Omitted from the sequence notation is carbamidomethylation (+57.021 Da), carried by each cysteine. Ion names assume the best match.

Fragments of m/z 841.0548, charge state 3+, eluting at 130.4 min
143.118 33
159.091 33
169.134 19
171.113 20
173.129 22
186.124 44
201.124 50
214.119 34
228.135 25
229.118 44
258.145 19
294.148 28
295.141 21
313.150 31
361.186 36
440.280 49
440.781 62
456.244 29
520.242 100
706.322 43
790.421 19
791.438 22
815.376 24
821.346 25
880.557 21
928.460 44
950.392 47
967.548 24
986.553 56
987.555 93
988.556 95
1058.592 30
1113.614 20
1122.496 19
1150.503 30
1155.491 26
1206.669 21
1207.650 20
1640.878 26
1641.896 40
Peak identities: y(2) +M[+15.9949]K (294.148), y(4) +PE (520.242), y(5) +W (706.322), y(6) +D (821.346), y(7) +E (950.392), y(9) +SI (1150.503), b(2) +GL (171.113), b(3) +G (228.135), b(8) (815.376), b(9) +L (928.460), y(4)-CH4SO (456.244), a(2) (143.118), internal PSQ-H2O (295.141), internal PSQ (313.150), imm. W (159.091)
Call: GLGLESEELPSQMSIEDWPEM[+15.9949]K 0.90
Modifications: oxidation on M21; Chemical formula: C108H169N25O40S2; Theoretical neutral mass: 2520.1400 Da; Mass error: +1.0 ppm; Backbone bonds with an ion: 10 of 21; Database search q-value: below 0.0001; From protein: Alpha-methylacyl-CoA racemase (Amacr, P70473); Taxon: Rattus norvegicus; Neutral mass: 2520.143 Da; Order taken from the database: G1-L2, L4-E8, P10-M13, S14-I15, P19-E20, M21-K22

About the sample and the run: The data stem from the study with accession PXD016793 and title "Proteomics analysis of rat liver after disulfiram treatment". The sample was sourced from Rattus norvegicus. Sample details: strain: Sprague-Dawley; material: liver; treatment: disulfiram; dose: 100 mg/kg body weight; medium: standard diet; time: 12 weeks. Protease for the digest: trypsin. Fragmentation by HCD; spectra measured on Q Exactive.